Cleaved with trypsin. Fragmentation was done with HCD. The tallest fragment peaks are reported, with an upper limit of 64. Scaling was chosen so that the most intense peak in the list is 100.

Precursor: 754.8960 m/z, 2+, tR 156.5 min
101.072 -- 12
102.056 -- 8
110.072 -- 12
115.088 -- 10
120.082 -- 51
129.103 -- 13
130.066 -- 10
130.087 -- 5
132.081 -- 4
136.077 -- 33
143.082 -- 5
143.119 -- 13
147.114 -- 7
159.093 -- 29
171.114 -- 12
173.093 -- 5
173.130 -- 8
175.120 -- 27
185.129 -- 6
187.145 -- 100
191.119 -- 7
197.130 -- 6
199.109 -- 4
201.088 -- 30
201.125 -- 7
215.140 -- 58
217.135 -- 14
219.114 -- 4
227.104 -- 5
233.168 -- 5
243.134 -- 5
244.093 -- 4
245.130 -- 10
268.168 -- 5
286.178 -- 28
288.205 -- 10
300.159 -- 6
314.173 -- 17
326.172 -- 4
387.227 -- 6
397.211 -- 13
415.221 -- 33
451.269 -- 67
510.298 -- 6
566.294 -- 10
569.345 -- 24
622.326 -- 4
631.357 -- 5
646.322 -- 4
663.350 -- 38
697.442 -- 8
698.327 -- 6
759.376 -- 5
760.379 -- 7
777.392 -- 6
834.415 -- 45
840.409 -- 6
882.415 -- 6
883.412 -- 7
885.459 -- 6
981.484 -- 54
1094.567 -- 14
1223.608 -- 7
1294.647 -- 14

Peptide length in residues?
A total of 13 residues.

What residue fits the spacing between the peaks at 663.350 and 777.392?
Gap: 114.042 | Match: asparagine (N) | Residue mass: 114.043

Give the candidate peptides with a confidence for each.
TIAEIFGNPN[Deamidated]YLR (0.99)

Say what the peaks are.
y1 = 175.120, y2 = 288.205, y3 = 451.269, y4 = 566.294, y5 = 663.350, y6 = 777.392, y7 = 834.415, y8 = 981.484, y9 = 1094.567, y10 = 1223.608, y11 = 1294.647, b2 = 215.140, b3 = 286.178, b4 = 415.221, y5-NH3 = 646.322, b2-H2O = 197.130, b3-H2O = 268.168, b4-H2O = 397.211, b5-H2O = 510.298, a2 = 187.145, a4 = 387.227, int AE-CO = 173.093, int IA = 185.129, int AE = 201.088, int EI = 243.134, int IAE = 314.173, imm. E = 102.056, imm. F = 120.082, imm. Y = 136.077

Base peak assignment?
The peak at m/z 187.145 is a2: the first 2 residues (TI), charge 1+, minus CO.

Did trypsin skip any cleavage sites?
Missed sites: 0.